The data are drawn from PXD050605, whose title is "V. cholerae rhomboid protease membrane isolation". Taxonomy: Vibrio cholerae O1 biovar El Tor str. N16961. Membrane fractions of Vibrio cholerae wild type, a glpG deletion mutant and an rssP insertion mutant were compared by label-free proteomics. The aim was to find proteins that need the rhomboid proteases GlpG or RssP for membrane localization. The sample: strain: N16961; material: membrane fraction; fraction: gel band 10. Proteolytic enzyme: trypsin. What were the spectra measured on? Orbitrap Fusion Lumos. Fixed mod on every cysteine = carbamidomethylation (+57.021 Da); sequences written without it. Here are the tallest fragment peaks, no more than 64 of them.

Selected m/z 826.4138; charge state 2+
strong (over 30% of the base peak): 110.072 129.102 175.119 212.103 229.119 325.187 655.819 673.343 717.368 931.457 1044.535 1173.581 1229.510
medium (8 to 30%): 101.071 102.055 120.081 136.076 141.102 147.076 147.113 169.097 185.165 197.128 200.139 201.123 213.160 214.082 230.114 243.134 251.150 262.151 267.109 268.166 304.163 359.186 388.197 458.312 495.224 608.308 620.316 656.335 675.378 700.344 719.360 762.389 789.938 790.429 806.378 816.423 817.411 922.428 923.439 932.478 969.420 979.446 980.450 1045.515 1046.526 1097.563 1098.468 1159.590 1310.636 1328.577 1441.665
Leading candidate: IDIHEIDQDDVLAR, high
Precursor error: -5.0 ppm
Intensity explained: 29%
Bond coverage: 8 of 13
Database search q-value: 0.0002
Protein: Transcriptional regulator, ROK family (VC_2007, Q9KQJ1)
Organism: Vibrio cholerae
Precursor neutral mass: 1650.813 Da
Order not shown by the fragments: I1-D2, Q8-D10, V11-A13
Annotation:
  101.071 immonium Q
  102.055 immonium E
  110.072 immonium H
  175.119 y1
  201.123 a2
  229.119 b2
  458.312 y4
  495.224 internal DIHE
  608.308 b5
  655.819 y11++
  816.423 y7
  817.411 parent-H2O++
  931.457 y8
  1044.535 y9
  1173.581 y10
  1310.636 y11